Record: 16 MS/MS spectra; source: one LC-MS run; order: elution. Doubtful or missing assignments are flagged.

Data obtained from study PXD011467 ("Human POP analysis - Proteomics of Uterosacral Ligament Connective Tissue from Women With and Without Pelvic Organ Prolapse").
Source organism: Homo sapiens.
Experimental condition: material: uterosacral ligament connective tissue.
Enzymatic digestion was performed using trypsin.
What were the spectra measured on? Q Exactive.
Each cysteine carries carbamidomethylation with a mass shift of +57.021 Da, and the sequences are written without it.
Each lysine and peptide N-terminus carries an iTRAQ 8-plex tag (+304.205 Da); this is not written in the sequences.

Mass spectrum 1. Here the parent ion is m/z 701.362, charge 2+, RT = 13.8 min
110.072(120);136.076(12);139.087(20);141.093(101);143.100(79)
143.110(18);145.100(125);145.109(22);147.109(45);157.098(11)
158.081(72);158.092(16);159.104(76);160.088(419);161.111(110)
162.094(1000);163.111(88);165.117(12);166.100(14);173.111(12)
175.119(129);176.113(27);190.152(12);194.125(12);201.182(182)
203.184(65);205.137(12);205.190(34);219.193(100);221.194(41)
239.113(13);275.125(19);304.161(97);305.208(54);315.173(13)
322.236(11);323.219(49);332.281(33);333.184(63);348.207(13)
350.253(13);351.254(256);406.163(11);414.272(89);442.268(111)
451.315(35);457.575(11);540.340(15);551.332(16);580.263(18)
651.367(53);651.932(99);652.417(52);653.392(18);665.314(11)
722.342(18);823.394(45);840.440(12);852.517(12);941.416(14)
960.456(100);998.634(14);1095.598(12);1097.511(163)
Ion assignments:
- y1, 175.119
- Imm-H, 110.072
- b1, 442.268
- y8, 960.456
- y2, 304.161
- a1, 414.272
- y7, 823.394
- y6, 722.342
- y4, 580.263
- y1-17, 158.092
- a2, 551.332
Proposed peptide: HHTAAFEER
How sure: fairly high, 85%
Next best: something else (very low, 15%)
Calculated monoisotopic mass: 1400.7104 Da; Explained intensity: 17%; Source protein: Plectin (PLEC, Q15149); Protein positions: 434-442; Protein's organism: Homo sapiens; Measured neutral mass: 1400.709 Da

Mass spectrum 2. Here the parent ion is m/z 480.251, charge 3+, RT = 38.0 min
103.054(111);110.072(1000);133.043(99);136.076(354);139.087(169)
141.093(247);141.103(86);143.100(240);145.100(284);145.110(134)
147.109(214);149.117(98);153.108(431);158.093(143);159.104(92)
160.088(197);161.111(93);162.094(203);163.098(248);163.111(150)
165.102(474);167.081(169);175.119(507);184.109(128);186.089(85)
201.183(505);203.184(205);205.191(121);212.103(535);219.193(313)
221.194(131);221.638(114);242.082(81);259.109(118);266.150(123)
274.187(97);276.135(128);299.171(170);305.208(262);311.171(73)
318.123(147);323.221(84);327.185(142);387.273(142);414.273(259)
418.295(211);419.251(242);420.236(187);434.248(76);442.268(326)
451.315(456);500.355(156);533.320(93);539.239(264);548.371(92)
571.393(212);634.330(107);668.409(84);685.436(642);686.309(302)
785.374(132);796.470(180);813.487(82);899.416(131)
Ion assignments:
- Imm-H, 110.072
- y1, 175.119
- b1, 442.268
- y5, 686.309
- y4, 539.239
- a1, 414.273
- y2-17, 318.123
- y1-17, 158.093
- b3^2+, 327.185
- y6, 785.374
- y7, 899.416
- b1^2+, 221.638
- Imm-C(cam), 133.043
- internal PNV, 311.171
Proposed peptide: HPNVFGFCR as its M+1 isotope
How sure: high, 99%
Calculated monoisotopic mass: 1436.7290 Da; Explained intensity: 27%; Source protein: Histidine-rich glycoprotein (HRG, P04196); Protein positions: 211-219; Protein's organism: Homo sapiens; Measured neutral mass: 1437.731 Da (M+1 peak)

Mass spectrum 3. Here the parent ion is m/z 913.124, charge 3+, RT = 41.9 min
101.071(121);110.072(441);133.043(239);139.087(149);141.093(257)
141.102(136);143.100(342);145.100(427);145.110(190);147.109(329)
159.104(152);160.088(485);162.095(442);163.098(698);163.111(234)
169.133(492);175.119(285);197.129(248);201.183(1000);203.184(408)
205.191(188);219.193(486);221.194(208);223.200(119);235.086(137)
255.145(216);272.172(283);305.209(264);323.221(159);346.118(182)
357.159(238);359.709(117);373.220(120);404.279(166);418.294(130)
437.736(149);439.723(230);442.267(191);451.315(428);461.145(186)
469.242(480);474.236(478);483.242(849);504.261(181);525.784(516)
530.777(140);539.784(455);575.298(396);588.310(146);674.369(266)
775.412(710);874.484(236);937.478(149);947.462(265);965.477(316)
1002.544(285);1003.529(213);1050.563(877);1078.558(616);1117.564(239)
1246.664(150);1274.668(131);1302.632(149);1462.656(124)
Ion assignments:
- a6, 1050.563
- b5^2+, 483.242
- y7, 775.412
- b6, 1078.558
- b5-18^2+, 474.236
- b6^2+, 539.784
- y5, 575.298
- b5, 965.477
- y1, 175.119
- y9, 1002.544
- y2, 272.172
- y6, 674.369
- b5-18, 947.462
- Imm-C(cam), 133.043
- y10, 1117.564
- internal PVC, 357.159
- y8, 874.484
- b4^2+, 439.723
- y2-17, 255.145
- internal CGQD, 461.145
- internal CGQ, 346.118
- y4, 504.261
- a5, 937.478
- y12, 1302.632
- b7^2+, 588.310
- b6-18^2+, 530.777
- b8, 1274.668
- y13, 1462.656
- Imm-Q, 101.071
- y3, 373.220
- b3^2+, 359.709
Proposed peptide: RQECSIPVCGQDQVTVAMTPR as its M+1 isotope
How sure: high, 99%
Calculated monoisotopic mass: 2735.3460 Da; Explained intensity: 47%; Source protein: Prothrombin (F2, P00734); Protein positions: 178-198; Protein's organism: Homo sapiens; Measured neutral mass: 2736.350 Da (M+1 peak)

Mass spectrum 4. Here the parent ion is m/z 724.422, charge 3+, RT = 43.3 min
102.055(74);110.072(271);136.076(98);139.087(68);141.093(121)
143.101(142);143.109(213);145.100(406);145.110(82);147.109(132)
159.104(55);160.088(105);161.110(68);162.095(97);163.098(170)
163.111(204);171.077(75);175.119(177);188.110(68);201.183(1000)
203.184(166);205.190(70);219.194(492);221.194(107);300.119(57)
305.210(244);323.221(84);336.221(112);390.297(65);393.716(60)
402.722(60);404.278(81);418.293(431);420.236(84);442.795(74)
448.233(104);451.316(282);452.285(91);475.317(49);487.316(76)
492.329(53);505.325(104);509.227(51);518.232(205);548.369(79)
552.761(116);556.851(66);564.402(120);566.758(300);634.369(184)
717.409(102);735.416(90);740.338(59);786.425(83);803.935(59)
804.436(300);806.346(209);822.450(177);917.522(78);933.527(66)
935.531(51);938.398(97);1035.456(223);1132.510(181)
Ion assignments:
- b8^2+ isotope, 804.436
- y1, 451.316
- y2, 564.402
- Imm-Y, 136.076
- b1, 452.285
- b2^2+, 442.795
- Imm-E, 102.055
- b4^2+, 556.851
- b8^2+, 803.935
- b3^2+, 492.329
Proposed peptide: FKVEESYDLK as its M+1 isotope
How sure: medium, 75%
Next best: something else (very low, 25%)
Measured neutral mass: 2170.244 Da (M+1 peak)

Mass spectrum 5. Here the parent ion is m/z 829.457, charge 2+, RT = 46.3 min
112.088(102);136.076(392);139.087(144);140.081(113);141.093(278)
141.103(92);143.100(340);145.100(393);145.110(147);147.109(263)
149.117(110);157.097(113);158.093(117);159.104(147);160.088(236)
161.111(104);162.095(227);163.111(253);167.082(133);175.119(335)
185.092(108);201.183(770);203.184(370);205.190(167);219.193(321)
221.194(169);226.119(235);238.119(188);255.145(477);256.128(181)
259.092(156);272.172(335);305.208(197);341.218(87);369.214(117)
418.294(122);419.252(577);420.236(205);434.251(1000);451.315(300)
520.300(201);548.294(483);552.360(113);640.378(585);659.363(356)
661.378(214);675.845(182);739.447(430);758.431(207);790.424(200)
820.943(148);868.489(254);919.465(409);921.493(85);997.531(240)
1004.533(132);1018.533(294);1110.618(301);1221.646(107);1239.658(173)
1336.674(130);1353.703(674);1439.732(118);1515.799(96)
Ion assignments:
- y6, 640.378
- b1, 419.252
- b2, 548.294
- y2-17, 255.145
- y7, 739.447
- b5, 919.465
- y2, 272.172
- y1, 175.119
- y10, 1110.618
- b6, 1018.533
- y8, 868.489
- y9, 997.531
- b3, 661.378
- a2, 520.300
- b4, 790.424
- internal PSA-18, 238.119
- internal PSA, 256.128
- y11, 1239.658
- parent-17^2+, 820.943
- y1-17, 158.093
- internal PSAL, 369.214
- y11-18, 1221.646
- Imm-R-17, 112.088
Proposed peptide: NQ(deam)LEEVPSALPR
How sure: fairly high, 95%
Calculated monoisotopic mass: 1656.8990 Da; Explained intensity: 40%; Source protein: Prolargin (PRELP, P51888); Protein positions: 160-171; Protein's organism: Homo sapiens; Measured neutral mass: 1656.899 Da

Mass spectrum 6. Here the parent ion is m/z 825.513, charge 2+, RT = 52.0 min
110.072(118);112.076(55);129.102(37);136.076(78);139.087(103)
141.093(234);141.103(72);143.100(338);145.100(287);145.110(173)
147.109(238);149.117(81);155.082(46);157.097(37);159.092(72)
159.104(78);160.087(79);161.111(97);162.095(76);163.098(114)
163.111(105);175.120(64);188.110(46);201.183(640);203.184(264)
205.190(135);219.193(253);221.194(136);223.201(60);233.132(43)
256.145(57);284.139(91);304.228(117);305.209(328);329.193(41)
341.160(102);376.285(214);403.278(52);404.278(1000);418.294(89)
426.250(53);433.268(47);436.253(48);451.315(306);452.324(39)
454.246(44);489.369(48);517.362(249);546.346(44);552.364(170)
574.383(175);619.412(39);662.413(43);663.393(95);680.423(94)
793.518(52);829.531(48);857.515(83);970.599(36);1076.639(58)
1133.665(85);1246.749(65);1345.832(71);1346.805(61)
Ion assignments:
- b1, 404.278
- intact tag, 305.209
- y1, 451.315
- b2, 517.362
- a1, 376.285
- b3, 574.383
- y2, 552.364
- internal GPW, 341.160
- y3-17, 663.393
- y3, 680.423
- y7, 1133.665
- b5, 857.515
- Imm-W, 159.092
- y8, 1246.749
- y6, 1076.639
- y4, 793.518
- a2, 489.369
- internal IGPW, 454.246
- y3-18, 662.413
- b6, 970.599
Proposed peptide: VIGPWIQTK
How sure: high, 99%
Calculated monoisotopic mass: 1649.0126 Da; Explained intensity: 40%; Source protein: Alpha-actinin-1 (ACTN1, P12814); Protein positions: 641-649; Protein's organism: Homo sapiens; Measured neutral mass: 1649.011 Da

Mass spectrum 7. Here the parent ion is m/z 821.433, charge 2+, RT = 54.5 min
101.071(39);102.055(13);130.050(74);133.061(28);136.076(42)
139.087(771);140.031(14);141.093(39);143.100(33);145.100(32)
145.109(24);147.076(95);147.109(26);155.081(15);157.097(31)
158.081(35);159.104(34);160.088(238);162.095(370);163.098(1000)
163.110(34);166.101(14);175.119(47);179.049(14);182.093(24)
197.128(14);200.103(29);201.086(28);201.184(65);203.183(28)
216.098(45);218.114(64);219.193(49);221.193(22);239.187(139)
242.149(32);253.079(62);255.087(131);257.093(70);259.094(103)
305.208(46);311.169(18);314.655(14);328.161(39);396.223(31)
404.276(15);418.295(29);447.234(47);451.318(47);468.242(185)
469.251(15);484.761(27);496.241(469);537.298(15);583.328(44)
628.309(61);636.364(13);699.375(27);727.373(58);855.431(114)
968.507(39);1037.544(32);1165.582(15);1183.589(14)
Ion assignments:
- b4, 855.431
- y1, 147.076
- y1-17, 130.050
- y2, 218.114
- b2, 628.309
- b3, 727.373
- Imm-Y, 136.076
- Imm-Q, 101.071
- b5, 968.507
- y3-18, 328.161
- b6-18, 1037.544
- y2-18, 200.103
- y2-17, 201.086
- a3, 699.375
- b7-18, 1165.582
- b7, 1183.589
Proposed peptide: YCVQLSQIQAQ
How sure: fairly high, 90%
Calculated monoisotopic mass: 1640.8499 Da; Explained intensity: 14%; Source protein: Keratin, type I cytoskeletal 10 (KRT10, P13645); Protein positions: 400-410; Protein's organism: Homo sapiens; Measured neutral mass: 1640.851 Da

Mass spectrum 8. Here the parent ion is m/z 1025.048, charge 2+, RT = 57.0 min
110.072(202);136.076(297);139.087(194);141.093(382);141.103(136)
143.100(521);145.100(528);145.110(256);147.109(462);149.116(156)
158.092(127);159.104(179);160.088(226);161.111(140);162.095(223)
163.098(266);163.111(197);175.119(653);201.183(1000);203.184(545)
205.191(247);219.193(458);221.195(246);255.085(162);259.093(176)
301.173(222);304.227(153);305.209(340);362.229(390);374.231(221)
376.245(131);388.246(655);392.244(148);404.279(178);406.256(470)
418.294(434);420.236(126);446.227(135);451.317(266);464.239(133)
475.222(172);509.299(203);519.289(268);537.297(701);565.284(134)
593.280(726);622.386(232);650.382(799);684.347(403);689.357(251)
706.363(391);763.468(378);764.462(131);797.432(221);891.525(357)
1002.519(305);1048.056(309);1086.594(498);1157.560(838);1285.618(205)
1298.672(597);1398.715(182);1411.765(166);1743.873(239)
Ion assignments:
- y11, 1157.560
- b3, 650.382
- b2, 537.297
- y1, 175.119
- b1, 406.256
- b4, 763.468
- b5, 891.525
- Imm-Y, 136.076
- b2-18, 519.289
- a3, 622.386
- y12, 1285.618
- a2, 509.299
- y13, 1398.715
- y1-17, 158.092
Proposed peptide: TMLLQPAGSLGSYSYR as its M+1 isotope
How sure: fairly high, 85%
Next best: something else (very low, 15%)
Calculated monoisotopic mass: 2047.0715 Da; Explained intensity: 28%; Source protein: Prostaglandin-H2 D-isomerase (PTGDS, P41222); Protein positions: 93-108; Protein's organism: Homo sapiens; Measured neutral mass: 2048.081 Da (M+1 peak)

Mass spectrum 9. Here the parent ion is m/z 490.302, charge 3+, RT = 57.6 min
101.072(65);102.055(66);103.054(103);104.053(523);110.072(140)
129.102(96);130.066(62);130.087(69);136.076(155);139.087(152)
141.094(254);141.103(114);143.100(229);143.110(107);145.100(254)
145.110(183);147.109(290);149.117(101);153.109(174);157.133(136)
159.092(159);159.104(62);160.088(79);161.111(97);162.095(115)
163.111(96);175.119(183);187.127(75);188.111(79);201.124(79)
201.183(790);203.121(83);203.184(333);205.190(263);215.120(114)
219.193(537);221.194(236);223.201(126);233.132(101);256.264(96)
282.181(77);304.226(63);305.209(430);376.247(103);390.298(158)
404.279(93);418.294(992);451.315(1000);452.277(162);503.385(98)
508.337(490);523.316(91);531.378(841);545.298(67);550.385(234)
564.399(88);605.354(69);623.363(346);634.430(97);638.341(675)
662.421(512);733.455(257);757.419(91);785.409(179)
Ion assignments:
- y1, 451.315
- b1, 418.294
- b2, 531.378
- Imm-M, 104.053
- b3, 662.421
- y2, 508.337
- intact tag, 305.209
- y3, 623.363
- b4, 733.455
- a1, 390.298
- a2, 503.385
- y3-18, 605.354
Proposed peptide: ILMAIN(deam)GK
How sure: high, 99%
Calculated monoisotopic mass: 1467.8944 Da; Explained intensity: 40%; Source protein: Membrane-associated progesterone receptor component 1 (PGRMC1, O00264); Protein positions: 89-96; Protein's organism: Homo sapiens; Measured neutral mass: 1467.884 Da

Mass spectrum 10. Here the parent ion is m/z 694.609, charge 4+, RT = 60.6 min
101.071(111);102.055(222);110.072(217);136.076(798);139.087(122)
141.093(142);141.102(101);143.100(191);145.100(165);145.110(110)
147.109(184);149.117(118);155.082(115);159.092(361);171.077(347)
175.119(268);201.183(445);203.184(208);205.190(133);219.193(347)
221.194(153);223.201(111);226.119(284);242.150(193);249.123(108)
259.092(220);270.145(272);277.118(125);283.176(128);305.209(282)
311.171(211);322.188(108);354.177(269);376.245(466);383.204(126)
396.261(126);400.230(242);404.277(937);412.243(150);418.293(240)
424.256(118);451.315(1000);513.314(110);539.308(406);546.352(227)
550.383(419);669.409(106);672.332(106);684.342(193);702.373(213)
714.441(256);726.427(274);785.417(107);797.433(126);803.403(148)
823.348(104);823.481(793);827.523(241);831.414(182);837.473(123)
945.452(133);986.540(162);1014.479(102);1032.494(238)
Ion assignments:
- y1, 451.315
- Imm-Y, 136.076
- b1, 376.245
- y2, 550.383
- b2, 539.308
- intact tag, 305.209
- internal PQQ, 354.177
- b6, 1032.494
- Imm-E, 102.055
- b3, 702.373
- b4, 831.414
- b5, 945.452
- Imm-Q, 101.071
- b6-18, 1014.479
Proposed peptide: AYYENSPQQVFSTEFEVK as its M+1 isotope
How sure: fairly high, 90%
Calculated monoisotopic mass: 2773.4060 Da; Explained intensity: 32%; Source protein: Complement C3 (C3, P01024); Protein positions: 208-225; Protein's organism: Homo sapiens; Measured neutral mass: 2774.407 Da (M+1 peak)

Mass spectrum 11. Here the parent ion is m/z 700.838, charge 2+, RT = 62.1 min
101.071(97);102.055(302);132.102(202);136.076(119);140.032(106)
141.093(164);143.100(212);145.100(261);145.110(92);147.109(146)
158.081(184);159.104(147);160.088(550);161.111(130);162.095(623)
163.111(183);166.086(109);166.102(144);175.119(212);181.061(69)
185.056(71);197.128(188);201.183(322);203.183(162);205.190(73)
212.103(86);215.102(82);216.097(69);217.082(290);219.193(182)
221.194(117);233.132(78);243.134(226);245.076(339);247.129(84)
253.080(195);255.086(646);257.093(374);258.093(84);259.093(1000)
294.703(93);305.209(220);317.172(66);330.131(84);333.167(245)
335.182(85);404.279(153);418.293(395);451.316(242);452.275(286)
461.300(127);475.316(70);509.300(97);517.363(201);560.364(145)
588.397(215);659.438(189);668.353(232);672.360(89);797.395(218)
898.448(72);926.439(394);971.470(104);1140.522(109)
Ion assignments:
- b5, 926.439
- Imm-E, 102.055
- b1, 452.275
- b3, 668.353
- y2-18, 243.134
- intact tag, 305.209
- b4, 797.395
- y1, 132.102
- b7, 1140.522
- a5, 898.448
Proposed peptide: FTDEEVDEL
How sure: medium, 80%
Next best: something else (very low, 20%)
Measured neutral mass: 1399.661 Da

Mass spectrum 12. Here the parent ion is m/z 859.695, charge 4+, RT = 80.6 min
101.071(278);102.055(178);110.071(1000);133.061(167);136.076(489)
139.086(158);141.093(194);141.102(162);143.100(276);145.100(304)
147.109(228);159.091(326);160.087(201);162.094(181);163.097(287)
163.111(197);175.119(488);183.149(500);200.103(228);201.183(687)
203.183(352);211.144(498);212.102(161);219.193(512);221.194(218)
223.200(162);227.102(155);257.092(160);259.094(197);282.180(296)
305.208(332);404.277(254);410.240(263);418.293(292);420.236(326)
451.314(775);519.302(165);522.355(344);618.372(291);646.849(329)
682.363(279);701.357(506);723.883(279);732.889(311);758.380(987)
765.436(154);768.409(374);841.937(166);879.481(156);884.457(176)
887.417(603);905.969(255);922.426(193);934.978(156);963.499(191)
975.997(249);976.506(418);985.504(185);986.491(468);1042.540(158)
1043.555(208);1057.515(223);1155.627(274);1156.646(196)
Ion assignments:
- Imm-H, 110.071
- y7, 758.380
- y8, 887.417
- y6, 701.357
- internal PL-28, 183.149
- internal PL, 211.144
- Imm-Y, 136.076
- y1, 175.119
- y9, 986.491
- b15-17^2+, 976.506
- b11^2+, 768.409
- intact tag, 305.208
- b8^2+, 646.849
- b1, 420.236
- b10^2+, 732.889
- internal PLA, 282.180
- b3, 618.372
- b9^2+, 682.363
- b10-18^2+, 723.883
- Imm-Q, 101.071
- b7, 1155.627
- internal PLAQ, 410.240
- b13^2+, 905.969
- b15-18^2+, 975.997
- internal AQ, 200.103
- y10, 1057.515
- Imm-E, 102.055
- b12^2+, 841.937
- b2, 519.302
- b6, 1042.540
- b5, 879.481
- b4, 765.436
Proposed peptide: DVVFNYLHATAFQGTPLAQAVEGPSENVR as its M+1 isotope
How sure: fairly high, 95%
Calculated monoisotopic mass: 3433.7573 Da; Explained intensity: 58%; Source protein: Cytochrome b-c1 complex subunit 1, mitochondrial (UQCRC1, P31930); Protein positions: 181-209; Protein's organism: Homo sapiens; Measured neutral mass: 3434.751 Da (M+1 peak)

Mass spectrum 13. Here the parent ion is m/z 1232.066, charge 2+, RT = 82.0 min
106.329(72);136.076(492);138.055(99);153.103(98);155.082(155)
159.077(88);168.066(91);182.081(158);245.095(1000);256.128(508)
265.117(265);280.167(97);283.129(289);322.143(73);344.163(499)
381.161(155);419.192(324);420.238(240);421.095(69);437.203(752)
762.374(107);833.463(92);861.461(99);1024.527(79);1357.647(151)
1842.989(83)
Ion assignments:
- internal PM(ox), 245.095
- y4, 437.203
- internal PGT, 256.128
- internal PM(ox)V, 344.163
- Imm-Y, 136.076
- y4-18, 419.192
- y2, 283.129
- y2-18, 265.117
- b1, 420.238
- y1, 182.081
- internal PG, 155.082
- b10, 1357.647
- b6, 861.461
- a6, 833.463
- internal GT, 159.077
- b7, 1024.527
- y3-18, 322.143
Proposed peptide: DLGDGVYGFEYYPM(ox)VPGTY
How sure: low, 55%
Next best: DLGDGVYGFEYYP(ox)MVPGTY (very low, 35%)
Positional isomers that this scan does not fully resolve.
Source protein: Filamin-A (FLNA, P21333); Protein positions: 532-550; Protein's organism: Homo sapiens; Measured neutral mass: 2462.117 Da

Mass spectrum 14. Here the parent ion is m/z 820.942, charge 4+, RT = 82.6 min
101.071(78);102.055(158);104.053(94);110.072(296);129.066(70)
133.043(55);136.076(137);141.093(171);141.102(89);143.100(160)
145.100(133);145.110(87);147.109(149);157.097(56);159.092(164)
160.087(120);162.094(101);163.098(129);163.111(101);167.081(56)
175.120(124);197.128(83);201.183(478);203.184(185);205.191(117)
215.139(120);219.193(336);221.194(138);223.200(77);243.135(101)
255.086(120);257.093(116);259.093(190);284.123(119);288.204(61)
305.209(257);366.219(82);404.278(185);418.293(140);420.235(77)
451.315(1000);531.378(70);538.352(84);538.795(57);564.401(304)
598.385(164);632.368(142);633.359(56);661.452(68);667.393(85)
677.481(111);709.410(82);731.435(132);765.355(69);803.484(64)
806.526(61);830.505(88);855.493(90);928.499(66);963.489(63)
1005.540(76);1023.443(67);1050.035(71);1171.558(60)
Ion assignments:
- y1, 451.315
- y2, 564.401
- intact tag, 305.209
- b1, 404.278
- Imm-W, 159.092
- Imm-E, 102.055
- b3, 632.368
- b4, 731.435
- y3, 677.481
- b5, 830.505
- b15^2+, 1050.035
- y4, 806.526
- b17-18^2+, 1171.558
- Imm-C(cam), 133.043
Proposed peptide: VNNVVWDLDRPLEEDCTLELLK as its M+2 isotope
How sure: fairly high, 90%
Calculated monoisotopic mass: 3277.7478 Da; Explained intensity: 32%; Source protein: Threonine--tRNA ligase 1, cytoplasmic (TARS1, P26639); Protein positions: 122-143; Protein's organism: Homo sapiens; Measured neutral mass: 3279.739 Da (M+2 peak)

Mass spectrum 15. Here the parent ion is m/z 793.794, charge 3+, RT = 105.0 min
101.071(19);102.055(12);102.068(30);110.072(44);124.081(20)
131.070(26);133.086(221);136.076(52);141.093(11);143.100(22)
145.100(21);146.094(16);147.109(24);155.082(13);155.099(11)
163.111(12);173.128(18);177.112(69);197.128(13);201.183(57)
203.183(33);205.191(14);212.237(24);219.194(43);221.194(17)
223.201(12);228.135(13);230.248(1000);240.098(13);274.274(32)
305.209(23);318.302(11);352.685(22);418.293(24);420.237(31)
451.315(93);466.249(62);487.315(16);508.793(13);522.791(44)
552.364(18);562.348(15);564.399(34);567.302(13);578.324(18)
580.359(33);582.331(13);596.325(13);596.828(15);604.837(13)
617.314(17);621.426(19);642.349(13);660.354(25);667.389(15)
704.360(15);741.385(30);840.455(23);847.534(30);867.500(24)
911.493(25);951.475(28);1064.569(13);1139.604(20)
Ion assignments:
- y1, 451.315
- b5^2+, 466.249
- b6^2+, 522.791
- Imm-H, 110.072
- y2, 564.399
- b1, 420.237
- y4, 847.534
- b8^2+, 660.354
- intact tag, 305.209
- b3^2+, 352.685
- Imm-Q, 101.071
- b3, 704.360
- b7^2+ isotope, 596.828
- b2, 567.302
- b7^2+, 596.325
Proposed peptide: DFHINLFQVLPWLK as its M+1 isotope
How sure: fairly high, 95%
Calculated monoisotopic mass: 2377.3772 Da; Explained intensity: 18%; Source protein: Complement factor B (CFB, P00751); Protein positions: 740-753; Protein's organism: Homo sapiens; Measured neutral mass: 2378.360 Da (M+1 peak)

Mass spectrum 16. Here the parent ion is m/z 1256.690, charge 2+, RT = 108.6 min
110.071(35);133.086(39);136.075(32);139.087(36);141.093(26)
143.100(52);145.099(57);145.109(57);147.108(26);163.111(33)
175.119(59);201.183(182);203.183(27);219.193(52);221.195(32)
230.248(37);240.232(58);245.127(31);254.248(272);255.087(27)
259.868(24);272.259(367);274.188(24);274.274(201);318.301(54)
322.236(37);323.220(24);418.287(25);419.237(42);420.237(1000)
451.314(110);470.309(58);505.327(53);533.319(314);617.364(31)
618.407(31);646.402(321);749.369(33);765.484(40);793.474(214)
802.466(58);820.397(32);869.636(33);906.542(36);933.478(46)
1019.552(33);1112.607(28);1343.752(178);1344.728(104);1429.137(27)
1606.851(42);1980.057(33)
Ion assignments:
- b1, 420.237
- b3, 646.402
- b2, 533.319
- b4, 793.474
- y13, 1344.728
- y1, 175.119
- y4, 470.309
- y7, 802.466
- a2, 505.327
- y15, 1606.851
- a4, 765.484
- b5, 906.542
- y18, 1980.057
- internal FP, 245.127
- a3, 618.407
- y10-17, 1112.607
- y2, 274.188
Proposed peptide: DILFLFDGSAN(deam)LVGQFPVVR
How sure: medium, 70%
Next best: DILFLFDGSANLVGQ(deam)FPVVR (very low, 10%); something else (very low, 20%)
Positional isomers that this scan does not fully resolve.
Measured neutral mass: 2511.365 Da